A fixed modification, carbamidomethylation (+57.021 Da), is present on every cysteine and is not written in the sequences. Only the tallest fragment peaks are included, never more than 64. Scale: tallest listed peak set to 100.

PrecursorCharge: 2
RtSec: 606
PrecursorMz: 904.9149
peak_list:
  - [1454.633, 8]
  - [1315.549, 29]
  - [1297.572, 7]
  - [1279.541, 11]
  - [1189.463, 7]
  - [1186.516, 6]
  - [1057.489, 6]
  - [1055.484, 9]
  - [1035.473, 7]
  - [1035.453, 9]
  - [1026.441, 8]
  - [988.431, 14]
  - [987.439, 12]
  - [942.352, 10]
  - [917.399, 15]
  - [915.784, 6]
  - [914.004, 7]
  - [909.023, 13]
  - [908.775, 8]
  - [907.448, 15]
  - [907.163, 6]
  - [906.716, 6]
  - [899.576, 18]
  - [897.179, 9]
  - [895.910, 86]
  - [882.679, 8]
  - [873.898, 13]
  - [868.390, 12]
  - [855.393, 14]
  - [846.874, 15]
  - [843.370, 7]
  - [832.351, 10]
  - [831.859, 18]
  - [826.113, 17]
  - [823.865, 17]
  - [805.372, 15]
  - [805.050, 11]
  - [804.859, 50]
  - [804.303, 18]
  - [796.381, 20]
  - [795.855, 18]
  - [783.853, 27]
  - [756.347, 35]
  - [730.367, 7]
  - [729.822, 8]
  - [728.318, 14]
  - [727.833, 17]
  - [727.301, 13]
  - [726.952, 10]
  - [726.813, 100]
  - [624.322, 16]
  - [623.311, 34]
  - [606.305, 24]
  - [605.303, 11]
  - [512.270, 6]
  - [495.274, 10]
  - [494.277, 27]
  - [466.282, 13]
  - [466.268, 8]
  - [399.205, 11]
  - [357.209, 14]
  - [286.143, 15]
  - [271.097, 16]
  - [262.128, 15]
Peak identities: 399.205 (y3); 756.347 (y6); 1057.489 (y9); 1186.516 (y10); 1315.549 (y11); 726.813 (y12^2); 804.859 (y14^2); 855.393 (y15^2); 357.209 (b4); 494.277 (b5); 623.311 (b6); 1297.572 (b12); 831.859 (b15^2); 795.855 (y14-H2O^2); 846.874 (y15-NH3^2); 605.303 (b6-H2O); 805.372 (b8-H2O); 1035.473 (b10-H2O); 1279.541 (b12-H2O); 895.910 (precursor-H2O^2)
Proposed peptides:
* VTGVHEEATEEDIHDK - 0.99
Modifications: none; Molecular formula: C75H117N21O31; Theoretical neutral mass: 1807.8224 Da; Matched intensity: 49%; Termini: one end was not made by the enzyme

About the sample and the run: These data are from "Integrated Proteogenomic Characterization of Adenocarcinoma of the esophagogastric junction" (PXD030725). Derived from Homo sapiens. Recorded for this sample: material: esophagogastric junction tissue. Protease for the digest: trypsin. Instrument for these spectra: autoflex.